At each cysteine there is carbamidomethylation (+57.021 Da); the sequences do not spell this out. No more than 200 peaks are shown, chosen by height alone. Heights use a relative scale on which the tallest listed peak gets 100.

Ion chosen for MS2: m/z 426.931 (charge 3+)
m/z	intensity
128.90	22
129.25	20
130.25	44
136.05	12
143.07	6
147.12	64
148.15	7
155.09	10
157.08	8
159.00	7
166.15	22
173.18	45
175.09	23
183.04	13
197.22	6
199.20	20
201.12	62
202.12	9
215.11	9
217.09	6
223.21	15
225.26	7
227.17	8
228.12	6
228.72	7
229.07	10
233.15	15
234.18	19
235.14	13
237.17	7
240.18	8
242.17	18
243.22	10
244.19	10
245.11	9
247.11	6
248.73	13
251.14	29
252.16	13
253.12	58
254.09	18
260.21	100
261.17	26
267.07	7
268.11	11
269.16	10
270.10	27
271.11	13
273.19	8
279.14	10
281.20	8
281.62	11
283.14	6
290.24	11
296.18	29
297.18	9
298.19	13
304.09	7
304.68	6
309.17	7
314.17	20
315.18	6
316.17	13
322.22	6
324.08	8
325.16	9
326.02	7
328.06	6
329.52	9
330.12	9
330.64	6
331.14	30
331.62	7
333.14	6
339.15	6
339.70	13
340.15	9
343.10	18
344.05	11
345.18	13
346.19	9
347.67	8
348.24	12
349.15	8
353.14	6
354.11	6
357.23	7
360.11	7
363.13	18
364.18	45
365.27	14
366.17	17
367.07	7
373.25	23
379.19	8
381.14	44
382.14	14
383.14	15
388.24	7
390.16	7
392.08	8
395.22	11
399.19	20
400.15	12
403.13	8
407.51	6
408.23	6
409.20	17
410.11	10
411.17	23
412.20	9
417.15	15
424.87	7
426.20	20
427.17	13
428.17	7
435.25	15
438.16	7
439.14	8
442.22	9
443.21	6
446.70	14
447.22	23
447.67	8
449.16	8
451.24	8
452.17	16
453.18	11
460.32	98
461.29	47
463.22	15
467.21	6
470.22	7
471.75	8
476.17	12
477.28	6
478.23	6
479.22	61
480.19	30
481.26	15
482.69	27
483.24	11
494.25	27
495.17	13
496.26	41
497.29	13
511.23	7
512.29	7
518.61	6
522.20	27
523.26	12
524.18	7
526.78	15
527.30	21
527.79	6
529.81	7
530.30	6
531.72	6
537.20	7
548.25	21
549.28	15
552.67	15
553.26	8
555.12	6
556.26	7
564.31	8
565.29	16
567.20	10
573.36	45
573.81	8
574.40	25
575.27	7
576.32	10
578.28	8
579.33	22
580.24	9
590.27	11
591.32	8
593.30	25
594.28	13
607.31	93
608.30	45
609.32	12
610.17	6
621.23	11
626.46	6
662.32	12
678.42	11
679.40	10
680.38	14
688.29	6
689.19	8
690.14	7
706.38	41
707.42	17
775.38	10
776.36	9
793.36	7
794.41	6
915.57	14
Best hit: IIHDQVLSILK
Match probability: 99%
Not ruled out: n/a
PTMs: none | Monoisotopic mass: 1277.7707 Da | Share of listed intensity explained: 23% | Protein: 3'(2'),5'-bisphosphate nucleotidase (Tery_1792, Q114M3) | Protein's organism: Trichodesmium erythraeum | Residues whose order the peaks leave open: none
Explained peaks: 260.21 y2 | 460.32 y4 | 607.31 b5 | 147.12 y1 | 479.22 b4 | 608.30 b5 iso1 | 573.36 y5 | 364.18 b3 | 706.38 b6 | 373.25 y3 | 199.20 a2 | 242.17 y2-H2O | 707.42 b6 iso1 | 526.78 y9++ | 365.27 b3 iso1 | 915.57 y8 | 227.17 b2

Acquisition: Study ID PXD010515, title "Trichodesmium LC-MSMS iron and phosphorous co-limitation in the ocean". The sample was prepared from Trichodesmium erythraeum IMS101. The enzyme used for digestion was trypsin. Note that the instrument was Orbitrap Fusion. Fragment masses are of low resolution, good to about 0.5 m/z.